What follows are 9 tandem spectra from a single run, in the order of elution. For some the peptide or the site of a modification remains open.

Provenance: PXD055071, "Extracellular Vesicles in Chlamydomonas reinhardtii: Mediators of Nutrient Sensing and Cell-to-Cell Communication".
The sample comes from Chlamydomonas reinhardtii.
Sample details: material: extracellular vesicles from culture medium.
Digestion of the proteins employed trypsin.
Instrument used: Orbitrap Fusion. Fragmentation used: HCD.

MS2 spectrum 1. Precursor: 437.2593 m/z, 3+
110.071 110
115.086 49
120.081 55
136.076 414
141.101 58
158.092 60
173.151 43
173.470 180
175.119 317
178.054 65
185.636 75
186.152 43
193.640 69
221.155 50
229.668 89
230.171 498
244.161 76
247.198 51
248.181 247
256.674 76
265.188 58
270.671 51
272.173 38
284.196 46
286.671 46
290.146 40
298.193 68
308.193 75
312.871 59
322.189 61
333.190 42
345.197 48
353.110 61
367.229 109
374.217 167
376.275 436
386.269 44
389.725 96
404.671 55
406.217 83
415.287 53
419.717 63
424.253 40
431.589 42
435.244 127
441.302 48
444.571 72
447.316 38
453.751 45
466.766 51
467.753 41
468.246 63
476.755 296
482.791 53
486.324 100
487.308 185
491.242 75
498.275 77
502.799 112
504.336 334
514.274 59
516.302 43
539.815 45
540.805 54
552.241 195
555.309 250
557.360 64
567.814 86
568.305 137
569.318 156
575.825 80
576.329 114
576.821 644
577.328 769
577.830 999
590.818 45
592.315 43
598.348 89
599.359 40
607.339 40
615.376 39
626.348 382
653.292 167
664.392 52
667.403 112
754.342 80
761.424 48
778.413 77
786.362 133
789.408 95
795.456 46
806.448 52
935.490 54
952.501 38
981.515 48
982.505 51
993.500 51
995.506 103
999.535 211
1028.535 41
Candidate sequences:
- [TMT6plex]-REGAYQK[TMT6plex]: almost certain, 98%
Formula: C52[13C]8H98N14[15N]2O16
Calculated monoisotopic mass: 1308.7556 Da
Bonds covered: 6 of 6
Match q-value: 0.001
From protein: V-type proton ATPase subunit G (CHLRE_11g468550v5, A8JC42)
Peak annotations:
  376.28 y1
  504.34 y2
  667.40 y3
  795.46 y5
  386.27 b1
  193.64 b1 2+
  286.67 b3 2+
  322.19 b4 2+
  806.45 b5
  467.75 b6 2+
  486.32 y2-H2O
  487.31 y2-NH3
  244.16 y2-NH3 2+
  389.73 y5-NH3 2+
  453.75 y6-H2O 2+
  555.31 b3-NH3
  626.35 b4-NH3
  789.41 b5-NH3
  431.59 precursor-NH3 3+
  136.08 imm Y
  230.17 cleaved tag

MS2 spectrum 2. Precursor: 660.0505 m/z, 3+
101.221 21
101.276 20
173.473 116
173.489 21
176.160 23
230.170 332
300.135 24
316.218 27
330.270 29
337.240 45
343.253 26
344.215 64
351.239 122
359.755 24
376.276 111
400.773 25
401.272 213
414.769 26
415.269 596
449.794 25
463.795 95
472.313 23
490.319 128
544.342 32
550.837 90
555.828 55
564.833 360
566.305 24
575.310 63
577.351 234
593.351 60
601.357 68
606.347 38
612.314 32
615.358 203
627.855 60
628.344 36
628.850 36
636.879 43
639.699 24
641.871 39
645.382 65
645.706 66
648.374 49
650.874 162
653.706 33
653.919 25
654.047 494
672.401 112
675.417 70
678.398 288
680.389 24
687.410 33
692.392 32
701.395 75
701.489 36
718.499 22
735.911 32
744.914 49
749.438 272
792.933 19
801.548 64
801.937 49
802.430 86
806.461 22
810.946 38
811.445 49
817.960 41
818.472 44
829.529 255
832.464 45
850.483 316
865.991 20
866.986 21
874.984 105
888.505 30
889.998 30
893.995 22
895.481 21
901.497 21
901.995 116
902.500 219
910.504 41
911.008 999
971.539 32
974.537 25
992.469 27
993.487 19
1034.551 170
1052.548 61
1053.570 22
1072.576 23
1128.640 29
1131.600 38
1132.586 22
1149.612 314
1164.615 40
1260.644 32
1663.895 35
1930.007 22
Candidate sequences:
- [TMT6plex]-NK[TMT6plex]QPW[Oxidation]TATSNK[TMT6plex]: highly likely, 90%
Formula: C79[13C]12H147N20[15N]3O25
Calculated monoisotopic mass: 1977.1252 Da
Bonds covered: 10 of 10
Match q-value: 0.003
From protein: FAS1 domain-containing protein (CHLRE_09g394200v5, A0A2K3DDA0)
Peak annotations:
  376.28 y1
  490.32 y2
  577.35 y3
  678.40 y4
  749.44 y5
  850.48 y6
  1149.61 y8
  575.31 y8 2+
  817.96 y10 2+
  344.22 b1
  351.24 b2 2+
  829.53 b3
  415.27 b3 2+
  463.80 b4 2+
  564.83 b5 2+
  615.36 b6 2+
  650.87 b7 2+
  701.40 b8 2+
  744.91 b9 2+
  801.94 b10 2+
  1034.55 y7-H2O
  1131.60 y8-H2O
  1132.59 y8-NH3
  566.31 y8-H2O 2+
  1260.64 y9-NH3
  555.83 b5-H2O 2+
  606.35 b6-H2O 2+
  641.87 b7-H2O 2+
  692.39 b8-H2O 2+
  735.91 b9-H2O 2+
  792.93 b10-H2O 2+
  316.22 a1
  654.05 precursor-H2O 3+
  300.14 internal PW[Oxidation]
  230.17 cleaved tag

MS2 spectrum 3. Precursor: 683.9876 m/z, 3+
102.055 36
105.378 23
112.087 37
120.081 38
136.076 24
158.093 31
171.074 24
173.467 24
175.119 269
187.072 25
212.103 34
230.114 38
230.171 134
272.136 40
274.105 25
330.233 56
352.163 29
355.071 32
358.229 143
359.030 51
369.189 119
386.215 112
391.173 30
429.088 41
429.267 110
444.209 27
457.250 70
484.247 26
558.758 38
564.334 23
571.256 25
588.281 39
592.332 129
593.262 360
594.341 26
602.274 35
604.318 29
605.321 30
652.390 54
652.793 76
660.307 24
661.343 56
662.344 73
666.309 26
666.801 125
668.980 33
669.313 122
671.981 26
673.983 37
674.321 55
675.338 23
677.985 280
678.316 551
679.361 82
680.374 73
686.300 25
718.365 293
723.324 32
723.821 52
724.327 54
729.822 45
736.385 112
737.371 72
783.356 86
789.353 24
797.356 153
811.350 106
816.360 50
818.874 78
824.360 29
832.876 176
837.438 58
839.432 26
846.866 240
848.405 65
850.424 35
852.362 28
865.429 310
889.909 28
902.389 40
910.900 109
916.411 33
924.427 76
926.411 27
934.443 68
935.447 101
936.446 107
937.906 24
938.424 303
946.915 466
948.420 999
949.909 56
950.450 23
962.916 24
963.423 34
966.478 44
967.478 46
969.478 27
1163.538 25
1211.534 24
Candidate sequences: not identified

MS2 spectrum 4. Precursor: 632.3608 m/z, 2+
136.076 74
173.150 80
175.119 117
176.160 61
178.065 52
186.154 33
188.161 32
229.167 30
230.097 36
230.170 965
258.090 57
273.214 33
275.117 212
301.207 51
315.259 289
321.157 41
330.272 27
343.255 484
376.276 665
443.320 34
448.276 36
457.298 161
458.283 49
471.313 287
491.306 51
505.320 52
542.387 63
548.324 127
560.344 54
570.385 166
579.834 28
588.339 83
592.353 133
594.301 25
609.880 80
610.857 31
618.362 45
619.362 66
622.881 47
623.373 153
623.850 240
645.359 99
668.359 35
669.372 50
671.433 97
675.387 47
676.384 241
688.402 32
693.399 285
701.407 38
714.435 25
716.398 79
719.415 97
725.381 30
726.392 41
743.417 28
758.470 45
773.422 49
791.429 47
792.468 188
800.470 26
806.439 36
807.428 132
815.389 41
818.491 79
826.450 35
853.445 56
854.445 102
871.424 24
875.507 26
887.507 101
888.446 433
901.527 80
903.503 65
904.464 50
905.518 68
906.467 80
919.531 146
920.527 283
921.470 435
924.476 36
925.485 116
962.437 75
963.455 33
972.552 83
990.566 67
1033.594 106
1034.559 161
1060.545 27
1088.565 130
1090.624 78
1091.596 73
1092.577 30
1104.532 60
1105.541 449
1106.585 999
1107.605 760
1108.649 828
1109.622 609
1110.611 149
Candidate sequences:
- [TMT6plex]-INMGAGN[Deamidated]K[TMT6plex]: almost certain, 99%
Formula: C48[13C]8H96N12[15N]2O16S
Calculated monoisotopic mass: 1262.7059 Da
Bonds covered: 7 of 7
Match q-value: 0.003
From protein: Vegetative cell wall protein gp1 (GP1, Q9FPQ6)
Peak annotations:
  376.28 y1
  491.31 y2
  548.32 y3
  619.36 y4
  676.38 y5
  807.43 y6
  921.47 y7
  343.26 b1
  457.30 b2
  588.34 b3
  645.36 b4
  716.40 b5
  773.42 b6
  888.45 b7
  871.42 b7-NH3
  315.26 a1
  560.34 a3
  688.40 a5
  623.85 precursor-NH3 2+
  230.17 cleaved tag

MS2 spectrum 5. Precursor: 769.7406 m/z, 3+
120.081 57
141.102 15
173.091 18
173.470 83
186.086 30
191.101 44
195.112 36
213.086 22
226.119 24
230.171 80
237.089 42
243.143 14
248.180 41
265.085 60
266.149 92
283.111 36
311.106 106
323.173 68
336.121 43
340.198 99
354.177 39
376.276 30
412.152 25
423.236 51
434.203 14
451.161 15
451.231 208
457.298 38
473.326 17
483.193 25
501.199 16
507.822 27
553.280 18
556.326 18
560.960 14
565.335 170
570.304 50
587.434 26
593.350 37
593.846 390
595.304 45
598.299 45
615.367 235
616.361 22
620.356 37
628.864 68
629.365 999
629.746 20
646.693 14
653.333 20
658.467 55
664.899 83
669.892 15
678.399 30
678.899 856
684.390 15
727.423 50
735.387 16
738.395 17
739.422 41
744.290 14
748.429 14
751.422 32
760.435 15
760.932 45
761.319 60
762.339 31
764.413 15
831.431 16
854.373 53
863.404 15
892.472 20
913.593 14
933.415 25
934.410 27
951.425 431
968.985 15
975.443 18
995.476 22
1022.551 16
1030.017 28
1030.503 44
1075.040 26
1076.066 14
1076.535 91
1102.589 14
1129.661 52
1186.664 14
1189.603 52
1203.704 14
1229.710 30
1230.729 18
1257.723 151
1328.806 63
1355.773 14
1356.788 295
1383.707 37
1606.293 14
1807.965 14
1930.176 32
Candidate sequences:
- [TMT6plex]-K[TMT6plex]APSATDGAVPPAGQFM[Dioxidation]TA: highly likely, 90%
Formula: C95[13C]8H165N23[15N]2O32S
Calculated monoisotopic mass: 2306.1982 Da
Bonds covered: 11 of 18
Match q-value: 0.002
From protein: Uncharacterized protein (CHLRE_12g486800v5, A8IL55)
Peak annotations:
  191.10 y2
  501.20 y4
  854.37 y8
  951.43 y9
  587.43 b1
  658.47 b2
  913.59 b5
  457.30 b5 2+
  507.82 b6 2+
  1129.66 b7
  565.34 b7 2+
  593.85 b8 2+
  1257.72 b9
  629.37 b9 2+
  1356.79 b10
  678.90 b10 2+
  727.42 b11 2+
  173.09 y2-H2O
  336.12 y3-H2O
  483.19 y4-H2O
  933.42 y9-H2O
  556.33 b7-H2O 2+
  620.36 b9-H2O 2+
  669.89 b10-H2O 2+
  186.09 internal GQ
  195.11 internal PP
  226.12 internal PAG
  237.09 internal M[Dioxidation]T-CO
  265.09 internal M[Dioxidation]T
  266.15 internal PPA
  283.11 internal FM[Dioxidation]-CO
  311.11 internal FM[Dioxidation]
  323.17 internal PPAG
  354.18 internal PAGQ
  412.15 internal FM[Dioxidation]T
  451.23 internal PPAGQ
  598.30 internal PPAGQF
  120.08 imm F
  230.17 cleaved tag

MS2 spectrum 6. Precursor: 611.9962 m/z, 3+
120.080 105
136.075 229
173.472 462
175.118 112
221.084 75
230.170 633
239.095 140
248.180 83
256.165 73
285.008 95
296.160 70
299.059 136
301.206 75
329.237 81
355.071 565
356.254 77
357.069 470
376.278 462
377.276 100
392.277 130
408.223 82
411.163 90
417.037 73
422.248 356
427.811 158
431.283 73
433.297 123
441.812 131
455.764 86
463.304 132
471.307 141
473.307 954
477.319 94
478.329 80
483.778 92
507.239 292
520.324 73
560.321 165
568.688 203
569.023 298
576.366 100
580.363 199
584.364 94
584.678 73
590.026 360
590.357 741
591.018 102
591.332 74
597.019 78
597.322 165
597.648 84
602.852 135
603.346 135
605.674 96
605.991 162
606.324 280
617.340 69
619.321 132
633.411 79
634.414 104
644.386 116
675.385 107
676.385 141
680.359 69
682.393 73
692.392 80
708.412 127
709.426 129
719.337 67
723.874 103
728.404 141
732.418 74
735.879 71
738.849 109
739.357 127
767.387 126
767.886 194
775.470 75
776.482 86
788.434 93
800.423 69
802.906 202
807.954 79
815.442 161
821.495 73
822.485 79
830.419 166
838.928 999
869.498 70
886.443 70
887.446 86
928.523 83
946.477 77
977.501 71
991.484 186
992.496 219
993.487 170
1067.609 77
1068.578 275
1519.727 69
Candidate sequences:
- [TMT6plex]-ASSTVSNDIQGFK[TMT6plex] and a sodium ion in place of a proton (+21.982 Da), position not fixed by the fragments: about even, 40%
- anything else: about even, 60%
Peak annotations:
  376.28 y1
  580.36 y3
  708.41 y4
  821.50 y5
  680.36 y10 2+
  723.87 y11 2+
  767.39 y12 2+
  301.21 b1
  675.39 b5
  605.99 precursor-H2O 3+
  606.32 precursor-NH3 3+
  120.08 imm F
  230.17 cleaved tag
  767.89 y12 2+ isotope

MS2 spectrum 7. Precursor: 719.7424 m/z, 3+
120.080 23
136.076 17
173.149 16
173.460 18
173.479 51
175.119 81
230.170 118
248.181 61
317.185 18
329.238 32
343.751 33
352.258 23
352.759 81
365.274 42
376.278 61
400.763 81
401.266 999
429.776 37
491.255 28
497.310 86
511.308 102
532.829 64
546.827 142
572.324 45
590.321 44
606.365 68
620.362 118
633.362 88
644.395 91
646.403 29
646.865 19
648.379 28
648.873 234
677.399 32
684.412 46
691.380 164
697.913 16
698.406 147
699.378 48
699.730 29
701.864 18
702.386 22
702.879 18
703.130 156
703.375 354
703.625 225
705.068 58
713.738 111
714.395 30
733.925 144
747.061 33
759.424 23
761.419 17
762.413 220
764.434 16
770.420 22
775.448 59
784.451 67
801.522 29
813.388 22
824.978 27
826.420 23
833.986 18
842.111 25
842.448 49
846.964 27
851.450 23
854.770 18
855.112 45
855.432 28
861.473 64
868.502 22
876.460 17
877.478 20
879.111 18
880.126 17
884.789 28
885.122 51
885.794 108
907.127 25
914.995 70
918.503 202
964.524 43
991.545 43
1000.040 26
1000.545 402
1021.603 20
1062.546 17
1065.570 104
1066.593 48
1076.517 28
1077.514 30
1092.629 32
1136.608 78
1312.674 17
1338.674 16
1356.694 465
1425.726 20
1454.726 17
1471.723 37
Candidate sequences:
- [TMT6plex]-VK[TMT6plex]N[Deamidated]GYAFGVATVSTQR: almost certain, 99%
Formula: C91[13C]8H159N23[15N]2O28
Calculated monoisotopic mass: 2156.1995 Da
Bonds covered: 13 of 15
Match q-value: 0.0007
Peak annotations:
  175.12 y1
  491.26 y4
  590.32 y5
  691.38 y6
  762.41 y7
  861.47 y8
  918.50 y9
  1065.57 y10
  1136.61 y11
  1356.69 y13
  1471.72 y14
  915.00 y15 2+
  329.24 b1
  343.75 b2 2+
  801.52 b3
  401.27 b3 2+
  429.78 b4 2+
  1021.60 b5
  511.31 b5 2+
  1092.63 b6
  546.83 b6 2+
  620.36 b7 2+
  648.87 b8 2+
  698.41 b9 2+
  733.93 b10 2+
  784.45 b11 2+
  833.99 b12 2+
  572.32 y5-H2O
  1338.67 y13-H2O
  775.45 b11-H2O 2+
  824.98 b12-H2O 2+
  868.50 b13-H2O 2+
  713.74 precursor-H2O 3+
  120.08 imm F
  136.08 imm Y
  230.17 cleaved tag

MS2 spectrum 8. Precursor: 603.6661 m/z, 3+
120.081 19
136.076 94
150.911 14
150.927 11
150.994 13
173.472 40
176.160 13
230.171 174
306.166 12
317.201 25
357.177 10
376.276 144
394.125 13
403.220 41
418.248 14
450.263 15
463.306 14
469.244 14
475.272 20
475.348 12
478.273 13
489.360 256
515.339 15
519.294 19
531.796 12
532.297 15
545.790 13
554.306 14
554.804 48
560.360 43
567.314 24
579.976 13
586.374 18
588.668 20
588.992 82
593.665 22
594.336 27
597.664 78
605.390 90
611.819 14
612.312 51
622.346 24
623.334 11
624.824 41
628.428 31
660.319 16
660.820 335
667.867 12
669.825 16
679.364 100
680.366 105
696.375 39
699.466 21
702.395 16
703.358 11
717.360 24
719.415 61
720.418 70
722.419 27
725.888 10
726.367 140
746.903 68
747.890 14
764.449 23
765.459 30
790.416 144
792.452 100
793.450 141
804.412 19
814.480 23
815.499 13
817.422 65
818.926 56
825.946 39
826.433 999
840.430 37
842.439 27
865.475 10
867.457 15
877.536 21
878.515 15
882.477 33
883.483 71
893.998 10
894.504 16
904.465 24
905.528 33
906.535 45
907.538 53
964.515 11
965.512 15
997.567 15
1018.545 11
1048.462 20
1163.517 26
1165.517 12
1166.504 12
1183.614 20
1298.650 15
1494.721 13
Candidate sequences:
- [TMT6plex]-STGFGLIYDDLK[TMT6plex] + a sodium ion in place of a proton (+21.982 Da) (site open): highly likely, 90%
From protein: 40S ribosomal protein S24 (CHLRE_10g456200v5, A8I0I1)
Peak annotations:
  376.28 y1
  489.36 y2
  904.47 y5
  594.34 y8 2+
  667.87 y9 2+
  696.38 y10 2+
  746.90 y11 2+
  317.20 b1
  418.25 b2
  475.27 b3
  622.35 b4
  679.36 b5
  792.45 b6
  905.53 b7
  1183.61 b9
  764.45 a6
  877.54 a7
  597.66 precursor-H2O 3+
  120.08 imm F
  136.08 imm Y
  230.17 cleaved tag

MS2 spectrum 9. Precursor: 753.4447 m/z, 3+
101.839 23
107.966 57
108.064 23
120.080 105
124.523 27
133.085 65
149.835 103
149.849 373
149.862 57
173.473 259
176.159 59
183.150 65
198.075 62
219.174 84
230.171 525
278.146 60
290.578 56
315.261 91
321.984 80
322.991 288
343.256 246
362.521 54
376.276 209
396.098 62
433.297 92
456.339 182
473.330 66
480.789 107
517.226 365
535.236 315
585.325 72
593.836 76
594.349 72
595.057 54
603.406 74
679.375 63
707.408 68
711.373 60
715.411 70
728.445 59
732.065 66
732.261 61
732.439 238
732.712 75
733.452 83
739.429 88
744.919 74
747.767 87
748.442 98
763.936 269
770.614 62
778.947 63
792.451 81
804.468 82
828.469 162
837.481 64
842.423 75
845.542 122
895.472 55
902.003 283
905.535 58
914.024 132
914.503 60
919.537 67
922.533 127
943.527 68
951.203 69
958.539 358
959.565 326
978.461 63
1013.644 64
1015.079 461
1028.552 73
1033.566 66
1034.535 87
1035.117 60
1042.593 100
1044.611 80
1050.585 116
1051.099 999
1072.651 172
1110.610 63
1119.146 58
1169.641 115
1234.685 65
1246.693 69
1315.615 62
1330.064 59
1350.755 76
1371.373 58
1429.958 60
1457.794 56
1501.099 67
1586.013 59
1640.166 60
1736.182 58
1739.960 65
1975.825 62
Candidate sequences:
- [TMT6plex]-LLFELGGIPERELE[Carbamidomethyl]K[TMT6plex]: about even, 60%
- [TMT6plex]-LLFELGGIPERE[Carbamidomethyl]LEK[TMT6plex]: less likely, 10%
- anything else: less likely, 30%
Peak annotations, taking the likeliest candidate:
  376.28 y1
  804.47 y4
  480.79 y5 2+
  593.84 y7 2+
  707.41 y10 2+
  763.94 y11 2+
  828.47 y12 2+
  902.00 y13 2+
  958.54 y14 2+
  343.26 b1
  456.34 b2
  603.41 b3
  732.44 b4
  845.54 b5
  959.57 b7
  1072.65 b8
  792.45 b12 2+
  943.53 y5-NH3
  1169.64 y7-NH3
  585.33 y7-NH3 2+
  315.26 a1
  747.77 precursor-NH3 3+
  120.08 imm F
  230.17 cleaved tag